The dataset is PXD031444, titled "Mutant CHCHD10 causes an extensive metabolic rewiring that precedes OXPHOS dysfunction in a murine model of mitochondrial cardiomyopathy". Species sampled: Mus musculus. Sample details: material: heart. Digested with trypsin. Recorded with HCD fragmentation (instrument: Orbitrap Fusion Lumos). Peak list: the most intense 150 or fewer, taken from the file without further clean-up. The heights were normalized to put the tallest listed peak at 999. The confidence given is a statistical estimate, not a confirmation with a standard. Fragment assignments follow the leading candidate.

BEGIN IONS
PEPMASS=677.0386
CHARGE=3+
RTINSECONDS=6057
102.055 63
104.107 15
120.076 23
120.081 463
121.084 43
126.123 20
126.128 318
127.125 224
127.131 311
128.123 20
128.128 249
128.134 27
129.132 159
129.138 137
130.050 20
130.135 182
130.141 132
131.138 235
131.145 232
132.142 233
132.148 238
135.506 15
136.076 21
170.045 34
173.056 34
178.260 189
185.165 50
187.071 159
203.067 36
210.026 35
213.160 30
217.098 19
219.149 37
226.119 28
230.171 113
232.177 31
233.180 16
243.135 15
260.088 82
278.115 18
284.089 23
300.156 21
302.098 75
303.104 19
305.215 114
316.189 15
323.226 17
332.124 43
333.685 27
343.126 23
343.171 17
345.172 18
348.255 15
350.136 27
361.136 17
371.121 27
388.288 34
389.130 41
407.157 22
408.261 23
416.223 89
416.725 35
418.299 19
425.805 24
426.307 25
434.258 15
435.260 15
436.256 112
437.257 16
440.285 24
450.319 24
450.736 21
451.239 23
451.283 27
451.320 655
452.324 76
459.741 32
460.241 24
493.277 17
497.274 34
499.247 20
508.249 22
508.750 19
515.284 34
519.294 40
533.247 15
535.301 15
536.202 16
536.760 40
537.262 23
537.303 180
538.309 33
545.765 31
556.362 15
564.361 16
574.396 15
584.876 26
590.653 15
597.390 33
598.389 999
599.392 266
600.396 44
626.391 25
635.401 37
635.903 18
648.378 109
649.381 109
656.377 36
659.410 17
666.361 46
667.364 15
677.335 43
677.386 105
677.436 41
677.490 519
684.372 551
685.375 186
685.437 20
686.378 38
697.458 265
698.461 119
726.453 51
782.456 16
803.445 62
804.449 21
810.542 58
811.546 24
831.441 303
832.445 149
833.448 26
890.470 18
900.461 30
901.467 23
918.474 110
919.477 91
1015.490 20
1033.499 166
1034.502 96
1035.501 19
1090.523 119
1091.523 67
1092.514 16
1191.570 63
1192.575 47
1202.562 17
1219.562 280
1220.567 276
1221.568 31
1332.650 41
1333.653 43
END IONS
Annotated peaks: [(451.320, "y1 +K[+304.2071]"), (598.389, "y2 +F"), (697.458, "y3 +V"), (810.542, "y4 +L"), (436.256, "b1 +[+304.2071]-M"), (537.303, "b2 +T"), (684.372, "b3 +F"), (831.441, "b4 +F"), (918.474, "b5 +S"), (1033.499, "b6 +D"), (1090.523, "b7 +G"), (1219.562, "b8 +E"), (1332.650, "b9 +L"), (519.294, "b2-H2O"), (666.361, "b3-H2O"), (900.461, "b5-H2O"), (1015.490, "b6-H2O"), (408.261, "a1"), (656.377, "a3"), (803.445, "a4"), (1191.570, "a8"), (173.056, "int DG"), (185.165, "int LV-CO"), (187.071, "int GE"), (203.067, "int SD"), (213.160, "int LV"), (243.135, "int EL"), (260.088, "int SDG"), (284.089, "int DGE-H2O"), (300.156, "int GEL"), (302.098, "int DGE"), (332.124, "int FSD-H2O"), (350.136, "int FSD"), (389.130, "int SDGE"), (407.157, "int FSDG"), (102.055, "imm. E"), (120.081, "imm. F"), (305.215, "intact tag"), (126.123, "tag reporter"), (126.128, "tag reporter"), (127.125, "tag reporter"), (127.131, "tag reporter"), (128.123, "tag reporter"), (128.128, "tag reporter"), (128.134, "tag reporter"), (129.132, "tag reporter"), (129.138, "tag reporter"), (130.135, "tag reporter"), (130.141, "tag reporter"), (131.138, "tag reporter"), (131.145, "tag reporter"), (132.142, "tag reporter"), (132.148, "tag reporter"), (121.084, "imm. F iso1"), (303.104, "int DGE iso1"), (437.257, "b1 iso1"), (452.324, "y1 iso1"), (538.309, "b2 iso1"), (599.392, "y2 iso1"), (600.396, "y2 iso2"), (667.364, "b3-H2O iso1"), (685.375, "b3 iso1"), (686.378, "b3 iso2"), (698.461, "y3 iso1"), (804.449, "a4 iso1"), (811.546, "y4 iso1"), (832.445, "b4 iso1"), (833.448, "b4 iso2"), (901.467, "b5-H2O iso1"), (919.477, "b5 iso1"), (1034.502, "b6 iso1"), (1035.501, "b6 iso2"), (1091.523, "b7 iso1"), (1192.575, "a8 iso1"), (1220.567, "b8 iso1"), (1221.568, "b8 iso2"), (1333.653, "b9 iso1")]
Peptide: [+304.2071]-MTFFSDGELVFK[+304.2071] (very strong, 99%)
Molecular formula: C83[13C]14H147N15[15N]4O25S | Calculated monoisotopic mass: 2028.0887 Da | Precursor error: +2.6 ppm | Matched intensity: 78% | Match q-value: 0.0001 | Protein's organism: Mus musculus | Precursor neutral mass: 2028.094 Da | Order not fixed by the main ion series: none